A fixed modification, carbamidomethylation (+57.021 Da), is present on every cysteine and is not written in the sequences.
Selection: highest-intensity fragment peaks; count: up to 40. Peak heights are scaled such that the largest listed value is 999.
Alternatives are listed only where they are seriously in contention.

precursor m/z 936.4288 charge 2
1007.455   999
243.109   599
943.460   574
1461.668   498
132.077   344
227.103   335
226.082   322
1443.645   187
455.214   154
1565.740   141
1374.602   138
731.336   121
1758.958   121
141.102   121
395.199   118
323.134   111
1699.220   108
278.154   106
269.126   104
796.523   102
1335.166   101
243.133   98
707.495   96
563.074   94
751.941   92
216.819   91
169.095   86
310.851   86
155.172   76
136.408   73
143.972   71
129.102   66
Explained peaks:
- y2, 278.154
- y8, 1007.455
- y12, 1461.668
- y12(2+), 731.336
- b2, 243.109
- y1-H2O, 129.102
- y8-CH4SO, 943.460
- y12-H2O, 1443.645
- b2-NH3, 226.082
- b3-NH3, 323.134
- int. PE, 227.103
- int. EL, 243.133
- int. PELD, 455.214
Top candidate: NQPAPELDPQM[+15.9949]LEDMK (prob. 0.85) or other (prob. 0.15)
Modifications: oxidation on M11
Elemental formula: C78H126N20O29S2
Error: -0.6 ppm
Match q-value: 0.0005
Protein match: Neurochondrin homolog (LOC113498920, A0A7E5W2Y6)
Residues: 508-523
Observed mass: 1870.843 Da
Residues the ladder does not order: N1-Q2, P3-A4, P5-D8, P9-D14, M15-K16

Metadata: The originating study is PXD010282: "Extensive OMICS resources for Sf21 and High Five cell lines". Species listed for the study: Spodoptera frugiperda and Trichoplusia ni. Recorded for this sample: strain: High Five; material: cells; extract: tryptic peptides, high pH reversed-phase prefractionated; method: MaxQuant Andromeda peak list, HCD FTMS. Protease: trypsin. Note that fragments of known charge are reported as if singly charged.